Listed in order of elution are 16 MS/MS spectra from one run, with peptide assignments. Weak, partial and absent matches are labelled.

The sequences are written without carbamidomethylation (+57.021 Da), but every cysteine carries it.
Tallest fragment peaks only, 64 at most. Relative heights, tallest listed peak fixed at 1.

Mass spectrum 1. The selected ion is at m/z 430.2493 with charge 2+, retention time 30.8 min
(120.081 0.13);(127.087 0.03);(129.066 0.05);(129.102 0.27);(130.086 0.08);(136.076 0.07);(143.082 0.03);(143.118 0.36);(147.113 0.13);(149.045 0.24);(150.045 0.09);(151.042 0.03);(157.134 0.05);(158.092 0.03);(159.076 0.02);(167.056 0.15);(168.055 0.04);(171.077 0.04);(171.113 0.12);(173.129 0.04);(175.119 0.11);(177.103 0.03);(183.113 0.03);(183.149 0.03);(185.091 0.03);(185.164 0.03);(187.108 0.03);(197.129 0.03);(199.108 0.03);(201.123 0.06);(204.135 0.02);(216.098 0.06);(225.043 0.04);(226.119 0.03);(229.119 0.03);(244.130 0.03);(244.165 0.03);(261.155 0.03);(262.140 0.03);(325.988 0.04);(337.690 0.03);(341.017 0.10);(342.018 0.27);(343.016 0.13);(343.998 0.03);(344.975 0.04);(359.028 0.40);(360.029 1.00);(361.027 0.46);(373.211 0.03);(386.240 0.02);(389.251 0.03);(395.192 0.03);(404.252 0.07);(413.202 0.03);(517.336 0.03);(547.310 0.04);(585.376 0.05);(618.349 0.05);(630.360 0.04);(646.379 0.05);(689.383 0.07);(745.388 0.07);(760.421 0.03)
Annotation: y(1)-18 = 129.102, y(1)-17 = 130.086, a(2) = 143.118, y(1) = 147.113, b(2) = 171.113, y(2)-18 = 244.130, y(2) = 262.140, y(3)-17 = 373.211, y(5) = 618.349, y(6) = 689.383, y(7) = 760.421
Candidates:
#1 VAAVEKDK (65%)
#2 GLAAATLDK (10%)
#3 something else (25%)
More than one peptide fits the precursor and some of the fragments.

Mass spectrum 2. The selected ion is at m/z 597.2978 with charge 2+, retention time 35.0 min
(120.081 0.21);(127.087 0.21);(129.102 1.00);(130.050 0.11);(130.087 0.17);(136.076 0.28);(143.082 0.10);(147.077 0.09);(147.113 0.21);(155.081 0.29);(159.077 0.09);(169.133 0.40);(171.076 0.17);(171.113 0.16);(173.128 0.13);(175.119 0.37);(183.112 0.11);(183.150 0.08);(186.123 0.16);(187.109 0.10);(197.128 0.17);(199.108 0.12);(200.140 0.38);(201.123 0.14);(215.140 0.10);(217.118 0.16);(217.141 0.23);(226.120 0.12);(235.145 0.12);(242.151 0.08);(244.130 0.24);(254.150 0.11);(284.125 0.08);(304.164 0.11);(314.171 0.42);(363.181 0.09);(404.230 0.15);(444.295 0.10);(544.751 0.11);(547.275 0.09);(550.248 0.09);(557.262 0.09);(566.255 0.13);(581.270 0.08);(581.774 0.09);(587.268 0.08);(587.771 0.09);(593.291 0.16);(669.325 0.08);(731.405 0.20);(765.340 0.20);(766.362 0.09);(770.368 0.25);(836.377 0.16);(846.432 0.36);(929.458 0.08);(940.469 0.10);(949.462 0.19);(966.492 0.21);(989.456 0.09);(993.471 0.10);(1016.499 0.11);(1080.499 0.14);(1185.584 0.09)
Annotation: y(1) = 175.119, y(2) = 304.164, y(7) = 765.340, y(8) = 836.377, y(9) = 949.462, y(10) = 1080.499
Candidates:
#1 IMLATGSTDER (90%)

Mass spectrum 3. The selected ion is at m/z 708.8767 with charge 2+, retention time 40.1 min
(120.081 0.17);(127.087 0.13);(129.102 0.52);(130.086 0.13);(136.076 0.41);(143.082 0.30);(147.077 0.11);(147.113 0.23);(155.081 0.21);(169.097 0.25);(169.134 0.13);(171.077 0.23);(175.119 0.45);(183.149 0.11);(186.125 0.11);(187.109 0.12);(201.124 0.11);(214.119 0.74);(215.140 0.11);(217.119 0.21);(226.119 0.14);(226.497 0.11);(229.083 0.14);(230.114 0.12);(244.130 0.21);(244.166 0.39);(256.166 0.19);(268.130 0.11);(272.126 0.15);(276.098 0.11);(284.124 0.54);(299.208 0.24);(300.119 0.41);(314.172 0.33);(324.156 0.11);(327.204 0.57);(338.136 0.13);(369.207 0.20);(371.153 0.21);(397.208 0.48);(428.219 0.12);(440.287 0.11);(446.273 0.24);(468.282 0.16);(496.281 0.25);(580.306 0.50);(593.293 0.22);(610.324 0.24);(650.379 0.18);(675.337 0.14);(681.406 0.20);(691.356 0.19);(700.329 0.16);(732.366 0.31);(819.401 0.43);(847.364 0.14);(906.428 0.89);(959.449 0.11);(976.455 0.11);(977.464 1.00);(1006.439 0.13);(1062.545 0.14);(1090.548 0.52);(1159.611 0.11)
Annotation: y(1)-18 = 129.102, y(1)-17 = 130.086, y(1) = 147.113, y(2)-17 = 217.119, y(6) = 675.337, y(8) = 819.401, y(9) = 906.428
Candidates:
#1 QLLVGSGSGQQQSK (50%)
#2 something else (50%)

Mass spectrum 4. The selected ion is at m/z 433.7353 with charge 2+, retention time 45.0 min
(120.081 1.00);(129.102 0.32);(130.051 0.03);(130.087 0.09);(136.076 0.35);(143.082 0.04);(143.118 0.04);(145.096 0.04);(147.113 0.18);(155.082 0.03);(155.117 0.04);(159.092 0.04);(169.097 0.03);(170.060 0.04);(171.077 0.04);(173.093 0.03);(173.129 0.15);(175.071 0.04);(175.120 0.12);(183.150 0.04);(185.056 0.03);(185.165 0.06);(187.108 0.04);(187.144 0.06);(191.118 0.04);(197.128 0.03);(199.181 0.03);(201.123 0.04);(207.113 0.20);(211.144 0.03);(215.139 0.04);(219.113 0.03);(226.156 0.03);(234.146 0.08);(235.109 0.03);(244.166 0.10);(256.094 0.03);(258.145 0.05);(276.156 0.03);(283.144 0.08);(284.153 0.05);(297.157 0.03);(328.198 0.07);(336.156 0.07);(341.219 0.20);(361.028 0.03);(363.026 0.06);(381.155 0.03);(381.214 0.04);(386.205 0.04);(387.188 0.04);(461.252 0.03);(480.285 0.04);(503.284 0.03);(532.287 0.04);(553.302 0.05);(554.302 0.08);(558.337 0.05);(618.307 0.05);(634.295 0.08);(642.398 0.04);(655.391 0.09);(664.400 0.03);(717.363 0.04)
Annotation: y(1)-18 = 129.102, y(1)-17 = 130.087, imm. Y = 136.076, y(1) = 147.113, a(2) = 175.071, b(2)-18 = 185.056, b(3)-18 = 256.094, b(4) = 387.188, y(4) = 480.285, y(6) = 664.400
Candidates:
#1 DSALGYIK (35%)
#2 something else (65%)

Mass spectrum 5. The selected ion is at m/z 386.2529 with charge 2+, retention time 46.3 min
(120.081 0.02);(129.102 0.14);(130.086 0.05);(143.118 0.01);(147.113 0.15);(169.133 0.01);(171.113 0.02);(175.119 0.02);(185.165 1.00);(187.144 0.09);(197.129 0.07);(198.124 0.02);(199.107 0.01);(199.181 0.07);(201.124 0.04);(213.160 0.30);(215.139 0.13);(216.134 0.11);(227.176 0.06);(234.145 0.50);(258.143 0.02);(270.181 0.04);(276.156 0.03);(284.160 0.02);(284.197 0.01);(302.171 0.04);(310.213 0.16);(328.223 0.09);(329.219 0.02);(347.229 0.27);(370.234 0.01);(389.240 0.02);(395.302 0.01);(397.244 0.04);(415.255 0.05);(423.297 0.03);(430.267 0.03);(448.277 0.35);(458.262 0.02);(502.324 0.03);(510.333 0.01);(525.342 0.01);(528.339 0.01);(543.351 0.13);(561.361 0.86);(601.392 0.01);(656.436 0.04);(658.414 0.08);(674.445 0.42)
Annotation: y(1)-18 = 129.102, y(1)-17 = 130.086, a(2) = 143.118, y(1) = 147.113, b(2) = 171.113, y(2)-18 = 258.143, b(3) = 270.181, y(2) = 276.156, y(3) = 389.240, y(4) = 502.324, y(5) = 601.392, y(6) = 658.414
Candidates:
#1 LGVLLEK (90%)

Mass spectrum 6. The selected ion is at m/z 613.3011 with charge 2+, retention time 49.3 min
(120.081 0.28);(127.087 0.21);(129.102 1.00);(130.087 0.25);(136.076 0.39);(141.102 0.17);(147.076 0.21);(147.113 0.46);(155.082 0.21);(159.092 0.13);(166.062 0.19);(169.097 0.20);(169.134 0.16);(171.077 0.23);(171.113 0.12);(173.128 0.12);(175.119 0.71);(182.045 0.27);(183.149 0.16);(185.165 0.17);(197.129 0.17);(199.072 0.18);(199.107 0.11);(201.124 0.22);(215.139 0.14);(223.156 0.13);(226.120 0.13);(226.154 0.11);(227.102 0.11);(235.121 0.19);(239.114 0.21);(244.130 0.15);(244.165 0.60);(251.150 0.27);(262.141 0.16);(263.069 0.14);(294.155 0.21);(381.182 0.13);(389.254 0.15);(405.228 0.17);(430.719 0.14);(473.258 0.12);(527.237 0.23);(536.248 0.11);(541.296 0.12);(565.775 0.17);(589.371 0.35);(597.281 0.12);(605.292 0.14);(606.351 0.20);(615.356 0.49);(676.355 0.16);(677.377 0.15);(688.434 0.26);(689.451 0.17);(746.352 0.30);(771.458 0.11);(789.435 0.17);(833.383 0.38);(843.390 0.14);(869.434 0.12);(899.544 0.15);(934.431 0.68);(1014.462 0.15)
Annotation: y(1) = 175.119, b(2)-64 = 199.072, b(2) = 263.069, y(3) = 389.254, y(8)-18^2+ = 473.258, y(5) = 589.371, y(6) = 688.434
Candidates:
#1 DM[Oxidation]QM[Oxidation]VSLTLR (90%)

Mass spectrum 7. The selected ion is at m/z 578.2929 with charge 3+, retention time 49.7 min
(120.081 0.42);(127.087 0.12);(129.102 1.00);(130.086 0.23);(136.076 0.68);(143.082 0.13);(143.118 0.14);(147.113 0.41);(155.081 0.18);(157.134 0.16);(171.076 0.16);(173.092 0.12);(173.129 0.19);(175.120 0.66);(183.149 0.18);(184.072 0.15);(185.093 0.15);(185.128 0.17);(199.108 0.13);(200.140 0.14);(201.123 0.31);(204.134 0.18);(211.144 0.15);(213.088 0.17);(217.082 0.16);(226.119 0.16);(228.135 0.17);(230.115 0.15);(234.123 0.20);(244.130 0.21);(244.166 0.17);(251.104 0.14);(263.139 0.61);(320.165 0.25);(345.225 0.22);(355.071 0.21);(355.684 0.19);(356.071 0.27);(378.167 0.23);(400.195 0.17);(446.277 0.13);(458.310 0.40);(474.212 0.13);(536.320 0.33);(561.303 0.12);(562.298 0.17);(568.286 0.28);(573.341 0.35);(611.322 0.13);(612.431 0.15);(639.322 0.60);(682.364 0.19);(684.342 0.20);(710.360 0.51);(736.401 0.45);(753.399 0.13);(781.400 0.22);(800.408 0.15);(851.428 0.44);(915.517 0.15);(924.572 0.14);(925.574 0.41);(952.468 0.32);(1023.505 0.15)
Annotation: imm. Y = 136.076, y(1) = 175.120, AAT-18 internal = 226.119, AAT internal = 244.130, b(6)^2+ = 320.165, y(3) = 345.225, b(7)^2+ = 355.684, b(3) = 400.195, y(4) = 458.310, b(5) = 568.286, y(5) = 573.341, b(6) = 639.322, a(7) = 682.364, b(7) = 710.360, y(6) = 736.401, a(8) = 753.399, b(8) = 781.400, y(7) = 851.428, y(8) = 952.468, y(9) = 1023.505
Candidates:
#1 QRDPAAAATDYDIAVR (99%)

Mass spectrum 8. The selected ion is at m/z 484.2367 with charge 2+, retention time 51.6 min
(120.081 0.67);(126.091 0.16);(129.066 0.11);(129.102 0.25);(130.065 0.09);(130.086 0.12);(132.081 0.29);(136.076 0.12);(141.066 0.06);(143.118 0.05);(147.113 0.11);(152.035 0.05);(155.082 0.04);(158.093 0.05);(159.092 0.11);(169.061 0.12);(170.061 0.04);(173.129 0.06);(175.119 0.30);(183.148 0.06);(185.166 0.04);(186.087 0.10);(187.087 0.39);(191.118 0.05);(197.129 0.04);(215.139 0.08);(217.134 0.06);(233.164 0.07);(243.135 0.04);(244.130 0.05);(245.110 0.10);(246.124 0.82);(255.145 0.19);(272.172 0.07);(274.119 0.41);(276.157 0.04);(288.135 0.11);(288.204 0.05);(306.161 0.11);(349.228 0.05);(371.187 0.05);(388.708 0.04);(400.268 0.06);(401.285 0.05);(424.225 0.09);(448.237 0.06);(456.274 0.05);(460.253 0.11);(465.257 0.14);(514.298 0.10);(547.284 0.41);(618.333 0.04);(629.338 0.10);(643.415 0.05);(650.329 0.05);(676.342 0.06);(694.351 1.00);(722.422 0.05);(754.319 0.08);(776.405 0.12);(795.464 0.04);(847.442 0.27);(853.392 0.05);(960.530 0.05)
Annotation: no ion series assigned
Candidates: no confident match

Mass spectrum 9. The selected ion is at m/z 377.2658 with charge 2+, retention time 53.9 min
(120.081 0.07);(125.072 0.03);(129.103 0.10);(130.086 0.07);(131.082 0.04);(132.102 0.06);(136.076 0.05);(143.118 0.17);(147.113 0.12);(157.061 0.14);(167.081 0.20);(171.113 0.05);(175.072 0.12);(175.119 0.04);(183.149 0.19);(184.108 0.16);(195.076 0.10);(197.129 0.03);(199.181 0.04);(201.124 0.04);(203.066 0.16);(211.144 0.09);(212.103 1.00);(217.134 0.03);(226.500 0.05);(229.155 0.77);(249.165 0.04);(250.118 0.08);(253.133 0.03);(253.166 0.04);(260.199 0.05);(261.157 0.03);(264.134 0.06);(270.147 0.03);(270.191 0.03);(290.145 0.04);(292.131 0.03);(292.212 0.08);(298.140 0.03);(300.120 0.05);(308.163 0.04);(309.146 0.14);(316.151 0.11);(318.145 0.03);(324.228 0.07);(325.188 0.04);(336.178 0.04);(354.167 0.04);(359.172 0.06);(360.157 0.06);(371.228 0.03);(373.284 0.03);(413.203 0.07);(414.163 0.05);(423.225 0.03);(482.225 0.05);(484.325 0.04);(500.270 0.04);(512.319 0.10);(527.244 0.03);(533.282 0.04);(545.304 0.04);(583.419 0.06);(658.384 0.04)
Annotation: y(1)-18 = 129.103, y(1)-17 = 130.086, a(2) = 143.118, y(1) = 147.113, b(2) = 171.113, y(2) = 260.199, y(5)^2+ = 292.212, y(3) = 373.284, y(5) = 583.419
Candidates:
#1 AVPLLIK (10%)
#2 AVPLLLK (10%)
#3 something else (80%)
I/L variants: identical fragment masses.

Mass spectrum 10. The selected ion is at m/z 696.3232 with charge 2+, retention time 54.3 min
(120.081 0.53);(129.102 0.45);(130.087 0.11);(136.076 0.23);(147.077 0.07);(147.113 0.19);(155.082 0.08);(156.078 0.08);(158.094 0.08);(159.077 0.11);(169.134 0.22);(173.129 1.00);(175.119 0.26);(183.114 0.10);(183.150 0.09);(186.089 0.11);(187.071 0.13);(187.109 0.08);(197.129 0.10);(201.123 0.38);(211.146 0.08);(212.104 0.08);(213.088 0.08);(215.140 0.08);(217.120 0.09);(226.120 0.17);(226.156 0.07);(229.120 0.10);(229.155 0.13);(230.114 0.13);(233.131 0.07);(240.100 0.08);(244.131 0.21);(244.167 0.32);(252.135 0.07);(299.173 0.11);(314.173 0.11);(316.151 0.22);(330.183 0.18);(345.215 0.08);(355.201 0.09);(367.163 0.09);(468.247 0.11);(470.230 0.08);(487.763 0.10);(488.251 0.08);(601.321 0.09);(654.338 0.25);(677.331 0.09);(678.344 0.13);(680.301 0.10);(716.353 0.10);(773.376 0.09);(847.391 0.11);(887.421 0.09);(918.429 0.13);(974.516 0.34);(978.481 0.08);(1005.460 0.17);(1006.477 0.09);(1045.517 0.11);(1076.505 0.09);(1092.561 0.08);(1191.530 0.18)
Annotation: y(1)-18 = 129.102, y(1)-17 = 130.087, y(1) = 147.113, a(2) = 173.129, b(2)-18 = 183.114, b(2) = 201.123, ASA-18 internal = 212.104, y(2)-18 = 226.156, ASA internal = 230.114, y(2) = 244.167, b(3) = 316.151, y(3)-18 = 355.201, y(4)-18 = 470.230, y(5) = 601.321, y(6) = 716.353, y(7) = 847.391, y(8) = 918.429, y(9) = 1005.460, y(10) = 1076.505, y(11) = 1191.530
Candidates:
#1 SLDASAMDLDEPK (99%)

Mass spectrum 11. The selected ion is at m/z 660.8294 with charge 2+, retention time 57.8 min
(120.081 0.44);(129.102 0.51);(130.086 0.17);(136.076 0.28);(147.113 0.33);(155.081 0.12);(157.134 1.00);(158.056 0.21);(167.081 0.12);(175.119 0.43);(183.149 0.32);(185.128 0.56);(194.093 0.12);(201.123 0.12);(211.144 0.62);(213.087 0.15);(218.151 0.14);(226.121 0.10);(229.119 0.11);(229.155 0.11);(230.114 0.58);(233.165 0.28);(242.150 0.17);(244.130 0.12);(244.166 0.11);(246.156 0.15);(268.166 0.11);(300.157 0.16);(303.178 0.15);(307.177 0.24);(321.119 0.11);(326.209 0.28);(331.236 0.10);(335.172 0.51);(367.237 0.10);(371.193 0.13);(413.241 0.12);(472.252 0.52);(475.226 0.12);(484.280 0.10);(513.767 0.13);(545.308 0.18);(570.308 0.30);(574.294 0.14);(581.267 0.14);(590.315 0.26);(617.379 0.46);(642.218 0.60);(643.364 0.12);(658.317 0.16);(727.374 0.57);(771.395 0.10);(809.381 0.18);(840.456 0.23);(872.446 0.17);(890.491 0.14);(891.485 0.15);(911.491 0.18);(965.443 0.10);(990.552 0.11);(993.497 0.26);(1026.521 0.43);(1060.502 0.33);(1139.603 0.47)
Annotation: no ion series assigned
Candidates: unidentified

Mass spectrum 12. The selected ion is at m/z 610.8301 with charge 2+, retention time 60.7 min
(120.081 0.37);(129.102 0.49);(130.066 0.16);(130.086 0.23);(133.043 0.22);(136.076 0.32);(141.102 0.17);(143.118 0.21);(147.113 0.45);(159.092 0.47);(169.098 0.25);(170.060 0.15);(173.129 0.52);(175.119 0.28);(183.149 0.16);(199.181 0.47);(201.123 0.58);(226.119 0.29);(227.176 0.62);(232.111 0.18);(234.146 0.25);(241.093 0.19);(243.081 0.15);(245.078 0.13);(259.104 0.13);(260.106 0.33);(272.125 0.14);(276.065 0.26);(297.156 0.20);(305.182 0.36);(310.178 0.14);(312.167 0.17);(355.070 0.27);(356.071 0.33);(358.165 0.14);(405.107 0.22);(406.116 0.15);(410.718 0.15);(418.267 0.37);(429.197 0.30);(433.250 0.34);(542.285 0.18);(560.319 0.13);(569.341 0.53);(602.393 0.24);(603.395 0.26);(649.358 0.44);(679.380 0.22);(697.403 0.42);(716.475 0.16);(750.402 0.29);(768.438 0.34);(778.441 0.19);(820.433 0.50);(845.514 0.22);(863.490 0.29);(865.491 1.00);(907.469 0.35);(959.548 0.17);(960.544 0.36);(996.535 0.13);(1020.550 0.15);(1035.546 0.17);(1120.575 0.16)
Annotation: y(1)-18 = 129.102, y(1)-17 = 130.086, imm. Y = 136.076, y(1) = 147.113, b(4)-18 = 241.093, b(4) = 259.104, y(2) = 310.178, y(5) = 649.358, y(6) = 750.402, y(7) = 863.490
Candidates:
#1 GGGSVLTPLEYK (90%)

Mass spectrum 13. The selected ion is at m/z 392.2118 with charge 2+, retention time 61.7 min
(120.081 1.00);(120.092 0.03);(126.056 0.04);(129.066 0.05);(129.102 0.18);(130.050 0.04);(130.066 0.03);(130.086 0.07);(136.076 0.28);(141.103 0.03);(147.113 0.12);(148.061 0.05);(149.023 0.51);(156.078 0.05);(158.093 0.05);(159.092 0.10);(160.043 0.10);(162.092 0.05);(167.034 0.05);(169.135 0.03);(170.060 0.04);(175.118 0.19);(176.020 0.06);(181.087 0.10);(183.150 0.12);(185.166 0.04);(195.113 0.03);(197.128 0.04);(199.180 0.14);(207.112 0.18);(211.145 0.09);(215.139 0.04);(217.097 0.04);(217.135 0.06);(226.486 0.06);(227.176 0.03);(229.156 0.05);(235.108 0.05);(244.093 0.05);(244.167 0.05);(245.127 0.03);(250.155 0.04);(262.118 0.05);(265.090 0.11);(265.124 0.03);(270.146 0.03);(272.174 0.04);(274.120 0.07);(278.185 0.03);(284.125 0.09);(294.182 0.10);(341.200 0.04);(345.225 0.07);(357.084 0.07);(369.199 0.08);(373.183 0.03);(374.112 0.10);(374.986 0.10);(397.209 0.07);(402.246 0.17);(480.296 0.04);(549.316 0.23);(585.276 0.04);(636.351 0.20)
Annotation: imm. F = 120.081, y(1)-17 = 158.093, y(1) = 175.118, a(2) = 207.112, b(2)-18 = 217.097, b(2) = 235.108, FGG internal = 262.118, y(3) = 345.225, y(4) = 402.246, y(5) = 549.316, y(6) = 636.351
Candidates:
#1 FSFGGLR (85%)
#2 something else (15%)

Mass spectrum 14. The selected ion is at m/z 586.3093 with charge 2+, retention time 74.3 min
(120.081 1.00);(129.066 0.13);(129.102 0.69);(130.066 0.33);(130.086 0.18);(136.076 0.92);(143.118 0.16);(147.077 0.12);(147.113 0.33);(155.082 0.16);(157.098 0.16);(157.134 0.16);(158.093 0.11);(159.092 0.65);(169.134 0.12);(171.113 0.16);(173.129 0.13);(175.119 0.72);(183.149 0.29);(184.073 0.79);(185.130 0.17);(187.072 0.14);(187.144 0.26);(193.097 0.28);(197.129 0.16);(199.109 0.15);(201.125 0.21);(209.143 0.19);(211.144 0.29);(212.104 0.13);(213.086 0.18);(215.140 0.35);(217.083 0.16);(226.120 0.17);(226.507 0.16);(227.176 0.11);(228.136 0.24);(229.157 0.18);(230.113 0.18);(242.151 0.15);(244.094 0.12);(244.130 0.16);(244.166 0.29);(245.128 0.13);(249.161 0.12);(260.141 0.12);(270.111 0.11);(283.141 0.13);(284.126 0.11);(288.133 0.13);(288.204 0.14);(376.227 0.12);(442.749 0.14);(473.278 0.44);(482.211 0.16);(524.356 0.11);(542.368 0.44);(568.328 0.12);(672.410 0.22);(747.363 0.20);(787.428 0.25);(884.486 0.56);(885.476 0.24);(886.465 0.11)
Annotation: y(1)-17 = 158.093, imm. W = 159.092, y(1) = 175.119, a(2) = 260.141, PDA internal = 284.126, b(2) = 288.133, y(2) = 288.204, y(8)^2+ = 442.749, b(4)-18 = 482.211, y(6) = 672.410, y(7) = 787.428, y(8) = 884.486
Candidates:
#1 WTPDAIEALR (75%)
#2 something else (25%)

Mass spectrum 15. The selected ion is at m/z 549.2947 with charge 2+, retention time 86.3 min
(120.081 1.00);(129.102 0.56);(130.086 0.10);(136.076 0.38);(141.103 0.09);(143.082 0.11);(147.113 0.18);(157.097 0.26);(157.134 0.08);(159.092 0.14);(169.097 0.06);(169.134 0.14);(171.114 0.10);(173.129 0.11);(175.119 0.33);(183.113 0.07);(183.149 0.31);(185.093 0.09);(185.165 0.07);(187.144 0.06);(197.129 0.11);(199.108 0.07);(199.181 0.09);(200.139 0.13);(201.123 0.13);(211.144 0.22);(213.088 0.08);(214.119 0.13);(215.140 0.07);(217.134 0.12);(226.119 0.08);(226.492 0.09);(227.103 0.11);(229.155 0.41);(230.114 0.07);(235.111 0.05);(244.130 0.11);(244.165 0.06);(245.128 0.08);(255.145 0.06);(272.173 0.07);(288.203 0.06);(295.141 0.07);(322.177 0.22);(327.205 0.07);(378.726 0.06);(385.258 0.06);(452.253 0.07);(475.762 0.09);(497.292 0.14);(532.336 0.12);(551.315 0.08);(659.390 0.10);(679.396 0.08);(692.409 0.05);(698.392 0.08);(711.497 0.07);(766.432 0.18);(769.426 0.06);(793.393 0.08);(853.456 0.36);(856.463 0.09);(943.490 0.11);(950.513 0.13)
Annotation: imm. F = 120.081, y(1) = 175.119, a(2) = 217.134, b(2) = 245.128, y(2)-17 = 255.145, y(2) = 272.173, y(3) = 385.258, y(8)^2+ = 475.762, y(5) = 679.396, y(6) = 766.432, y(7) = 853.456, y(8) = 950.513
Candidates:
#1 FPSSFFLPR (98%)

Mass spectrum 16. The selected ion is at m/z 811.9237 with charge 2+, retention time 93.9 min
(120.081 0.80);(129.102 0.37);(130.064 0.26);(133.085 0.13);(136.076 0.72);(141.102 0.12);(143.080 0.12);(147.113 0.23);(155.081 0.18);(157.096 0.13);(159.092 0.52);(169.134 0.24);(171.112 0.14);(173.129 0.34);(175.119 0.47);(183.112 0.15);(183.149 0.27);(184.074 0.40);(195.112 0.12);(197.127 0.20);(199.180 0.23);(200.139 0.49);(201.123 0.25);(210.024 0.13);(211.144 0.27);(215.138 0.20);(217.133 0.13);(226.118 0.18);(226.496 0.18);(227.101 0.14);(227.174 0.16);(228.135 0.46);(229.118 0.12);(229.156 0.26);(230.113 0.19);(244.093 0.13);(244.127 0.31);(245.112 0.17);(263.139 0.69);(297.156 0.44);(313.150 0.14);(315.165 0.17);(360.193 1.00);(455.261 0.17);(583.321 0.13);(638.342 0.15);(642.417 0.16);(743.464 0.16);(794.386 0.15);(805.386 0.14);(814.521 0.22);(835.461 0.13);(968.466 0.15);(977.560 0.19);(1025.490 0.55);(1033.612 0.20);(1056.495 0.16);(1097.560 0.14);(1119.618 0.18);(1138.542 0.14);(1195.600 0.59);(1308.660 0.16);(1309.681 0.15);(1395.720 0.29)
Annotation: imm. Y = 136.076, imm. W = 159.092, y(1) = 175.119, a(2) = 200.139, b(2) = 228.135, b(3)-18 = 297.156, b(3) = 315.165, b(7)-17 = 638.342, y(7) = 968.466, y(8) = 1025.490, y(10) = 1195.600, y(11) = 1308.660, y(12) = 1395.720
Candidates:
#1 NLSIGLGYMEAWIR (90%)

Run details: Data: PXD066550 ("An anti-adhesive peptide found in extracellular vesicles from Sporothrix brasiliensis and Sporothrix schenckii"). Origin (species): Sporothrix sp. Protein digestion was performed with trypsin. Instrument: Orbitrap Exploris 480, HCD.